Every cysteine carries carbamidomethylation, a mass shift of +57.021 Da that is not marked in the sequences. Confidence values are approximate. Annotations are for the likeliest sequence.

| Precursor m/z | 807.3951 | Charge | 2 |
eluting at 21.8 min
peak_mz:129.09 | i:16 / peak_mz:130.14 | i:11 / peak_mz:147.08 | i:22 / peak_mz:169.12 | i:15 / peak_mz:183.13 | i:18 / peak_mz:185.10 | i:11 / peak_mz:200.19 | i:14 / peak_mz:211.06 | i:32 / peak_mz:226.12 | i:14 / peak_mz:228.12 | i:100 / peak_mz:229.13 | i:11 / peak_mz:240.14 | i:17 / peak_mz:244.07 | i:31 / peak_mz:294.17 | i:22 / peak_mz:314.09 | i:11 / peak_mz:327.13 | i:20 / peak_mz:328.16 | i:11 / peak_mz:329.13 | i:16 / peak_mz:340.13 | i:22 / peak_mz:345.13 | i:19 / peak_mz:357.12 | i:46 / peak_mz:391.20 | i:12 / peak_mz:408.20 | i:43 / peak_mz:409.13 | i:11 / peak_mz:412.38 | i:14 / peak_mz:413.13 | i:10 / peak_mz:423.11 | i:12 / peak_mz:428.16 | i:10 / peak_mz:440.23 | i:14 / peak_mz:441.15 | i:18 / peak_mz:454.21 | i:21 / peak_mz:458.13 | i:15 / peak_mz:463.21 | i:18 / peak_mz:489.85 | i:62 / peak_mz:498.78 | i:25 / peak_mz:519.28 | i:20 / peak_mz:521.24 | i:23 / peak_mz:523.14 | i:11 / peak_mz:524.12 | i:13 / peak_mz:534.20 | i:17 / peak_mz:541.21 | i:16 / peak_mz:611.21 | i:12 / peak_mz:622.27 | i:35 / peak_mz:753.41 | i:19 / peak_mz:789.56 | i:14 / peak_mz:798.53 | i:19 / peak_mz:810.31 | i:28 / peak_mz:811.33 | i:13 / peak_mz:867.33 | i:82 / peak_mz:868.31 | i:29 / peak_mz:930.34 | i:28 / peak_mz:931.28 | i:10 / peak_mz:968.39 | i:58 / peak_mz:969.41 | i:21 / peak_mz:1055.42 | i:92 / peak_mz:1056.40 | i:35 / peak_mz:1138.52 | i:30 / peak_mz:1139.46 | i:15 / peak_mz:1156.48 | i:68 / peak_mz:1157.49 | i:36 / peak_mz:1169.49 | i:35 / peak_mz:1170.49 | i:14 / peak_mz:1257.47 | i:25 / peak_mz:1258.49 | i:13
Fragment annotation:
147.08,y1 +K
294.17,y2 +F
408.20,y3 +N
521.24,y4 +L
622.27,y5 +T
753.41,y6 +M
810.31,y7 +G
867.33,y8 +G
968.39,y9 +T
1055.42,y10 +S
1156.48,y11 +T
1257.47,y12 +T
228.12,b2 +LN
357.12,b3 +E
458.13,b4 +T
129.09,y1-H2O
1138.52,y11-H2O
211.06,b2-NH3
340.13,b3-NH3
440.23,b4-H2O
441.15,b4-NH3
541.21,b5-H2O
200.19,a2
329.13,a3
798.53,parent-H2O++
409.13,y3 13C
811.33,y7 13C
868.31,y8 13C
969.41,y9 13C
1056.40,y10 13C
1157.49,y11 13C
1258.49,y12 13C
Proposed peptide: LNETTSTGGMTLNFK (confidence 99%)
Mods: none | Formula: C68H112N18O25S | Monoisotopic mass: 1612.7767 Da | Error: -0.6 ppm | Bonds covered: 13 of 14 | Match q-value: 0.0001 | Protein match: GM14169p (Mad1, Q95S25) | Protein's organism: Drosophila melanogaster | Precursor neutral mass: 1612.776 Da | Order not shown by the fragments: L1-N2

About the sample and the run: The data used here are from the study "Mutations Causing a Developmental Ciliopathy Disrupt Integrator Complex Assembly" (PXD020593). The study covers Drosophila melanogaster and Homo sapiens. For digestion, trypsin was used. Mass spectrometer: Orbitrap Fusion. Low-resolution MS/MS; allow 0.5 m/z on fragment masses.